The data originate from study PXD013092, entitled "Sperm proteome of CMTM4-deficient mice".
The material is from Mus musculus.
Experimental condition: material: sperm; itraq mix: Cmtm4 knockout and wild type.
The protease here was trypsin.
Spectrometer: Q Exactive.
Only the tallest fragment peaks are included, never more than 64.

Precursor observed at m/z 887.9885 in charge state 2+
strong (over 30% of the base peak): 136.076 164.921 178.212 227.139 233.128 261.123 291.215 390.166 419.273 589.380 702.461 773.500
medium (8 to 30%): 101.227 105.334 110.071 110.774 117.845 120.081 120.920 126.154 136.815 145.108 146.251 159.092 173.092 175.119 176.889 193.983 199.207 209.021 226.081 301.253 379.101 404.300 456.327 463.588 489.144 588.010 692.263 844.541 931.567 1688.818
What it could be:
#1 [+42.0106]-ALVPYEESAAIGLQK[+144.1021] [99%]
PTMs: acetylation on the N-terminus and an iTRAQ 4-plex tag on K15; Mass error: -0.6 ppm; Backbone bonds with an ion: 8 of 14; Protein match: Protein N-lysine methyltransferase METTL21A (Mettl21A, Q9CQL0); Location: 2-16; Organism: Mus musculus; Measured neutral mass: 1773.962 Da; Order not fixed by the main ion series: A1-L2, V3-E7, G12-L13
Interpreted peaks: 136.076 (imm Y), 145.108 (cleaved tag), 227.139 (b(2)+), 291.215 (y(1)+), 390.166 (int PYE), 419.273 (y(2)+), 589.380 (y(4)+), 702.461 (y(5)+), 773.500 (y(6)+), 844.541 (y(7)+), 931.567 (y(8)+)